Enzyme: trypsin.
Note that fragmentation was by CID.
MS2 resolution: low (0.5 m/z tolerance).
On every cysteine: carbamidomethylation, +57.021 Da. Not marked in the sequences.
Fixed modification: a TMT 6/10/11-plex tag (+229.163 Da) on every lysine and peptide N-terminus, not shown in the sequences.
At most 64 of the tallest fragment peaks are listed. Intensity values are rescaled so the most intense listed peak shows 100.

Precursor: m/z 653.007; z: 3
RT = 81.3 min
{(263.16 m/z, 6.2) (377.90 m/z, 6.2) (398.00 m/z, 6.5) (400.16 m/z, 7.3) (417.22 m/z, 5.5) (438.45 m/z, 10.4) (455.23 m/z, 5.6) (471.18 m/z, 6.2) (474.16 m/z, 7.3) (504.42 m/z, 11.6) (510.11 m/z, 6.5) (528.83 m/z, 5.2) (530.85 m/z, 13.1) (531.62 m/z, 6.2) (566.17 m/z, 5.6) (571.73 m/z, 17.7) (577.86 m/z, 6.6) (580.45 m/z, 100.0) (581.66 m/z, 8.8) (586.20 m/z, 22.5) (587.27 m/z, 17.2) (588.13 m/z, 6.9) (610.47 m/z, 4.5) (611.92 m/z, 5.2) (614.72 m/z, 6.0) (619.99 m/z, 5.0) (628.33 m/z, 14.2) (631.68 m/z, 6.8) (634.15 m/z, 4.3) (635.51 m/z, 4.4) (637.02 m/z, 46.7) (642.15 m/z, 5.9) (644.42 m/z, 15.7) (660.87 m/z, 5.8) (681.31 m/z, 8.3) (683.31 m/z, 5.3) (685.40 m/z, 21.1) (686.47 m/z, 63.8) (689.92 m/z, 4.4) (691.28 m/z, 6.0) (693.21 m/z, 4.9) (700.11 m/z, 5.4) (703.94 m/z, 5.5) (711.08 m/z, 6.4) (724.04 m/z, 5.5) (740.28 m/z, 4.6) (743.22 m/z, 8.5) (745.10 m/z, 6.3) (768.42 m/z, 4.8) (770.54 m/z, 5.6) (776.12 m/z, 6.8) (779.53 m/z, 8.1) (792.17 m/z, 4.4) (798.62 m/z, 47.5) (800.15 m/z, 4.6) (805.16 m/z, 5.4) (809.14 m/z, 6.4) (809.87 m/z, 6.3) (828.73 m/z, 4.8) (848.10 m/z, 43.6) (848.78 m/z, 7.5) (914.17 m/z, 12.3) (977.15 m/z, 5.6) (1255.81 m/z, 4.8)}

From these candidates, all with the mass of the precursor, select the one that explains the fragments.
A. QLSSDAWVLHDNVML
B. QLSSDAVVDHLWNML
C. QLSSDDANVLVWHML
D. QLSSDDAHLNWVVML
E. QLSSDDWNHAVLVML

C, namely QLSSDDANVLVWHML.

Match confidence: almost certain
Matched peaks: 263.16 y2+; 400.16 y3+; 586.20 y4+; 685.40 y5+; 798.62 y6+; 471.18 b2+; 438.45 b6++; 530.85 b8++; 580.45 b9++; 637.02 b10++; 686.47 b11++; 779.53 b12++; 848.10 b13++; 571.73 b9-H2O++ or b9-NH3++